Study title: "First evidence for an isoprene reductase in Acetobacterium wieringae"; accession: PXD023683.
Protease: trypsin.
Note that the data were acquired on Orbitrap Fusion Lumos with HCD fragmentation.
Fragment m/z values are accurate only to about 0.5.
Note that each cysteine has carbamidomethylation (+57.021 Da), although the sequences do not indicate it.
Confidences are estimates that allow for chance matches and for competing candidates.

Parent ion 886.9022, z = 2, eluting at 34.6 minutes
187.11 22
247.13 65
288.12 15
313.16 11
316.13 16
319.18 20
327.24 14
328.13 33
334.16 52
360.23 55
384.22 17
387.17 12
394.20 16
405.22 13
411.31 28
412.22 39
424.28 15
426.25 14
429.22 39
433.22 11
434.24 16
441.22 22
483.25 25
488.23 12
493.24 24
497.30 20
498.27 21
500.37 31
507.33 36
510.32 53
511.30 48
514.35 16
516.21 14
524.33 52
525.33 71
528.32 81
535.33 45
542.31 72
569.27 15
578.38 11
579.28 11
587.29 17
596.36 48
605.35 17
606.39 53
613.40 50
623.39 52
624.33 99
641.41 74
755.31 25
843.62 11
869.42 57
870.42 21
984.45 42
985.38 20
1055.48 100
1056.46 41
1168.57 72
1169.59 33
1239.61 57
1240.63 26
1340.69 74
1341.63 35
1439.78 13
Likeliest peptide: EGFVTALADNGYTDGDK (firm, 99%)
Molecular formula: C76H113N19O30; Calculated mass: 1771.7901 Da; Error: -0.1 ppm; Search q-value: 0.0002; Measured neutral mass: 1771.790 Da
Peak labels: 1055.48 -> y10; 528.32 -> y10^2; 1340.69 -> y13; 1168.57 -> y11; 1239.61 -> y12; 869.42 -> y8; 334.16 -> b3; 535.33 -> y5; 984.45 -> y9; 1056.46 -> y10 isotope; 1341.63 -> y13 isotope; 1169.59 -> y11 isotope; 1240.63 -> y12 isotope; 755.31 -> y7; 187.11 -> b2; 870.42 -> y8 isotope; 985.38 -> y9 isotope; 319.18 -> y3; 605.35 -> b6; 587.29 -> b6-H2O; 316.13 -> b3-H2O; 434.24 -> y4; 426.25 -> y8-H2O^2; 516.21 -> b5-H2O; 1439.78 -> y14; 405.22 -> a4; 433.22 -> b4